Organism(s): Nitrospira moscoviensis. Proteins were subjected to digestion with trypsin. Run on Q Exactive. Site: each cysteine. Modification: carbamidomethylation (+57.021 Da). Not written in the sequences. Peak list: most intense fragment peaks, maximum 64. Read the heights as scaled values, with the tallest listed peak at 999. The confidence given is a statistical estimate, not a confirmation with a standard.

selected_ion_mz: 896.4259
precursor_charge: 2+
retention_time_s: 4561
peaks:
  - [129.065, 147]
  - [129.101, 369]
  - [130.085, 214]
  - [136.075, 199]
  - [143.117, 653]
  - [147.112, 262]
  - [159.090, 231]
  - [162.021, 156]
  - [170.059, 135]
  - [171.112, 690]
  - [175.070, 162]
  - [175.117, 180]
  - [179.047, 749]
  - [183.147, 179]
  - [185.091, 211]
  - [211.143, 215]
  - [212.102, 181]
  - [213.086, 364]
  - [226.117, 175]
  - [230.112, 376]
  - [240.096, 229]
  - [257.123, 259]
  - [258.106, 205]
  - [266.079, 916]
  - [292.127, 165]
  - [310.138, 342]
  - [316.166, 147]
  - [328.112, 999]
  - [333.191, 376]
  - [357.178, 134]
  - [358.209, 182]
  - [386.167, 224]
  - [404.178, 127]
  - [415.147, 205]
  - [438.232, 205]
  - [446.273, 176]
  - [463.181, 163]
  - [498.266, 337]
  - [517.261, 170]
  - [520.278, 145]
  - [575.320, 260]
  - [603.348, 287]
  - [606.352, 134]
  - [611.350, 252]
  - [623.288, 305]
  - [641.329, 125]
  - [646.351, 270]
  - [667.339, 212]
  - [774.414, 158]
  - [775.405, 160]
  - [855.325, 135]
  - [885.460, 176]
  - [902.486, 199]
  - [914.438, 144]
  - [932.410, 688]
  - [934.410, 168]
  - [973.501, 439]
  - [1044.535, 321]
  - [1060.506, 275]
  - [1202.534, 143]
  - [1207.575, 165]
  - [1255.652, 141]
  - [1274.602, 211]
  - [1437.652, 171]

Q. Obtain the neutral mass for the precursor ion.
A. Applying (m/z − 1.00728) × 2 yields 1790.837 Da.

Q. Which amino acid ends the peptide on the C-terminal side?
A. The residue is lysine (K).

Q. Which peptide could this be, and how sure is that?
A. GLSPDDYAAQQAELWK
Confidence: 99%

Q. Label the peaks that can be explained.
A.
y1 +K: 147.11
y2 +W: 333.19
y3 +L: 446.27
y4 +E: 575.32
y5 +A: 646.35
y6 +Q: 774.41
y7 +Q: 902.49
y8 +A: 973.50
y9 +A: 1044.54
y12 +DDY: 1437.65
b2 +GL: 171.11
y1-H2O: 129.10
y1-NH3: 130.09
y2-NH3: 316.17
y7-NH3: 885.46
a2: 143.12
internal PDD: 328.11
Imm-Y: 136.08
Imm-W: 159.09

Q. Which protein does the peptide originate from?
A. ATP-binding protein (NITMOv2_0506, A0A0K2G8N2), residues 120 to 135.

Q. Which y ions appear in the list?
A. y1, y2, y3, y4, y5, y6, y7, y8, y9 and y12.